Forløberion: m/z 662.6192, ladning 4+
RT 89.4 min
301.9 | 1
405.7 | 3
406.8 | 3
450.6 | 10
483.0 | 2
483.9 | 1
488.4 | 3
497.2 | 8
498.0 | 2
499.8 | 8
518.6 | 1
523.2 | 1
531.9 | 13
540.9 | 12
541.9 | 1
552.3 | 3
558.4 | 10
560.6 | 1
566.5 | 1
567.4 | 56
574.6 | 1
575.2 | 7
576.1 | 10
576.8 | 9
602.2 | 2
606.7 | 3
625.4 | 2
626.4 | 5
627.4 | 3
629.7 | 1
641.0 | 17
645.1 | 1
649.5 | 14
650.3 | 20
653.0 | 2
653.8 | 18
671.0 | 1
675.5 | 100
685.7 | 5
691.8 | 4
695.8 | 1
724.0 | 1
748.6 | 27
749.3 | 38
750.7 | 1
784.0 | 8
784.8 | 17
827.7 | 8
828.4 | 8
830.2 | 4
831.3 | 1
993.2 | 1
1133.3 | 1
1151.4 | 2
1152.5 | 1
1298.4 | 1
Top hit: (tmt)-VFVPTGYSAFPSEILHAPEK(tmt)
Match confidence: almost certain, 99%
Competing matches: n/a
Monoisotopic mass: 2646.4463 Da | Precursor error: +0.5 ppm | Matched intensity: 52% | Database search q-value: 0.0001 | Protein: Epoxide hydrolase 1 (Ephx1, Q9D379) | Observed mass: 2646.448 Da | Order not shown by the fragments: V1-V3, P4-Y7, P11-L15, H16-A17, P18-K20
What each peak is: {"y3": 602.2, "y5++": 405.7, "y10++": 675.5, "y10+++": 450.6, "y11++": 749.3, "y11+++": 499.8, "y12++": 784.8, "y13++": 828.4, "y17+++": 691.8, "b3": 575.2, "b7++": 497.2, "b8++": 540.9, "b10++": 650.3, "b10-H2O++": 641.0}

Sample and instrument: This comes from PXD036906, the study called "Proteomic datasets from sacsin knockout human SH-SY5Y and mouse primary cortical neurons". The material is from Mus musculus. Proteins were proteolysed with trypsin. Fragmented using CID. Low-resolution MS/MS; allow 0.5 m/z on fragment masses.